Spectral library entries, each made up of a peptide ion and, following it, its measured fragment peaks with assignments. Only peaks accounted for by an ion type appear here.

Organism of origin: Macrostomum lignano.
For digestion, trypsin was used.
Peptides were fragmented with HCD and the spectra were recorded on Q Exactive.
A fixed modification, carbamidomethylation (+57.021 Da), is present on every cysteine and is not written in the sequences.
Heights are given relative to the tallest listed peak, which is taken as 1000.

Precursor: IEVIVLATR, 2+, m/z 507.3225
<peaks>
	102.056   106 = Imm-E
	175.119   203 = y_1
	185.165   462 = internal VI-CO
	213.160   240 = internal VI
	215.139   639 = a_2
	243.134   1000 = b_2
	259.140   34 = y_2-NH3
	342.201   225 = b_3
	347.204   115 = y_3
	441.271   34 = internal EVIV
	460.288   235 = y_4
	559.357   474 = y_5
	672.441   411 = y_6
	771.510   636 = y_7
	900.554   193 = y_8
</peaks>
Confidence: 0.99

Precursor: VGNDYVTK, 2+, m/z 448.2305
<peaks>
	129.103   337 = a_2
	130.087   97 = y_1-NH3
	136.076   186 = Imm-Y
	147.113   198 = y_1
	157.097   299 = b_2
	172.072   43 = internal GN
	173.129   36 = internal VT-CO
	201.124   35 = internal VT
	230.077   70 = internal ND
	230.150   85 = y_2-H2O
	235.144   20 = internal YV-CO
	248.161   448 = y_2
	251.103   47 = internal DY-CO
	263.139   51 = internal YV
	271.140   37 = b_3
	279.098   47 = internal DY
	287.099   246 = internal GND
	347.229   206 = y_3
	364.187   18 = internal YVT
	378.166   35 = internal DYV
	386.167   39 = b_4
	393.141   184 = internal NDY
	450.163   154 = internal GNDY
	479.216   11 = internal DYVT
	492.209   18 = internal NDYV
	510.293   193 = y_4
	521.236   88 = a_5
	532.203   60 = b_5-NH3
	549.231   106 = b_5
	625.318   99 = y_5
	722.334   38 = y_6-NH3
	739.363   243 = y_6
	778.373   38 = y_7-H2O
	779.360   121 = y_7-NH3
	796.385   1000 = y_7
</peaks>
Confidence: 0.99

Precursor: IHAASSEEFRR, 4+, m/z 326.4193
<peaks>
	102.055   329 = Imm-E
	110.072   1000 = Imm-H
	112.087   296 = Imm-R-NH3
	120.081   512 = Imm-F
	158.092   103 = y_1-NH3
	175.119   803 = y_1
	181.108   161 = internal HA-CO
	189.087   248 = internal SE-CO
	209.103   416 = internal HA
	217.082   169 = internal SE
	223.155   92 = a_2
	239.648   617 = y_3^2+
	251.151   798 = b_2
	280.140   88 = internal HAA
	295.163   152 = y_4-H2O^2+
	304.168   378 = y_4^2+
	314.193   121 = y_2-NH3
	322.187   985 = b_3
	359.685   364 = y_5-H2O^2+
	368.690   489 = y_5^2+
	393.224   237 = b_4
	412.206   746 = y_6^2+
	446.717   120 = y_7-H2O^2+
	455.722   259 = y_7^2+
	461.261   188 = y_3-NH3
	590.304   157 = y_4-NH3
</peaks>
Confidence: 0.99

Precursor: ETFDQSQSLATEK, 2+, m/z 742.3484
<peaks>
	101.071   94 = Imm-Q
	102.055   61 = a_1
	120.081   1000 = Imm-F
	129.102   355 = y_1-H2O
	130.086   92 = y_1-NH3
	147.113   205 = y_1
	203.102   172 = a_2
	213.087   286 = b_2-H2O
	231.097   162 = b_2
	258.145   105 = y_2-H2O
	276.155   101 = y_2
	360.155   98 = b_3-H2O
	377.203   271 = y_3
	391.161   60 = internal FDQ
	430.229   64 = y_4-H2O
	448.240   274 = y_4
	475.182   111 = b_4-H2O
	492.207   50 = internal TFDQ
	561.325   82 = y_5
	648.356   195 = y_6
	759.387   62 = y_7-NH3
	776.414   94 = y_7
	863.446   318 = y_8
	974.478   101 = y_9-NH3
	991.506   81 = y_9
	1106.531   153 = y_10
	1253.599   64 = y_11
</peaks>
Confidence: 0.99

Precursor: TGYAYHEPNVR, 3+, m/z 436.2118
<peaks>
	102.056   62 = Imm-E
	110.072   299 = Imm-H
	112.087   93 = Imm-R-NH3
	131.082   188 = a_2
	136.076   1000 = Imm-Y
	157.109   158 = y_1-H2O
	158.093   124 = y_1-NH3
	159.077   125 = b_2
	175.119   532 = y_1
	193.097   146 = internal GY-CO
	207.113   105 = internal YA-CO
	221.093   125 = internal GY
	235.108   57 = internal YA
	267.109   79 = internal HE
	292.129   79 = internal GYA
	301.130   91 = internal YH
	372.167   63 = internal AYH
	376.196   278 = y_6^2+
	457.728   81 = y_7^2+
	468.257   47 = y_4-NH3
	485.283   538 = y_4
	493.247   64 = y_8^2+
	614.326   243 = y_5
	751.386   195 = y_6
	914.450   89 = y_7
	985.487   49 = y_8
</peaks>
Confidence: 0.99

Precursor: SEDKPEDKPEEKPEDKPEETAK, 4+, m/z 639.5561
<peaks>
	102.056   28 = Imm-E
	129.103   1000 = y_1-H2O
	130.087   114 = y_1-NH3
	147.113   169 = y_1
	189.087   349 = a_2
	199.108   127 = internal PE-CO
	209.093   69 = internal PE-H2O
	217.082   236 = b_2
	218.150   57 = y_2
	227.103   206 = internal PE
	244.130   333 = internal DK
	319.197   79 = y_3
	332.109   94 = b_3
	337.672   114 = y_6^2+
	342.130   150 = internal PED
	356.145   107 = internal PEE
	401.720   28 = y_7^2+
	448.241   43 = y_4
	459.233   35 = y_8^2+
	470.226   245 = internal EDKP
	484.241   68 = internal KPEE
	542.934   140 = y_14^3+
	572.281   124 = y_10^2+
	577.284   28 = y_5
	585.634   43 = y_15^3+
	627.963   61 = b_16^3+
	635.056   33 = parent-H2O^4+
	635.303   51 = parent-NH3^4+
	635.555   44 = parent-NH3^4+ 13C
	636.328   36 = y_11^2+
	656.326   26 = y_6-H2O
	674.337   356 = y_6
	686.303   31 = b_6
	699.340   187 = y_18^3+
	700.852   38 = y_12^2+
	706.832   27 = b_12^2+
	742.038   33 = y_19^3+
	765.371   26 = y_13^2+
	780.382   45 = y_20^3+
	801.327   93 = b_7
	802.433   72 = y_7
	813.898   234 = y_14^2+
	917.463   32 = y_8
	929.422   61 = b_8
	1048.503   49 = y_18^2+
	1143.555   119 = y_10
</peaks>
Confidence: 0.99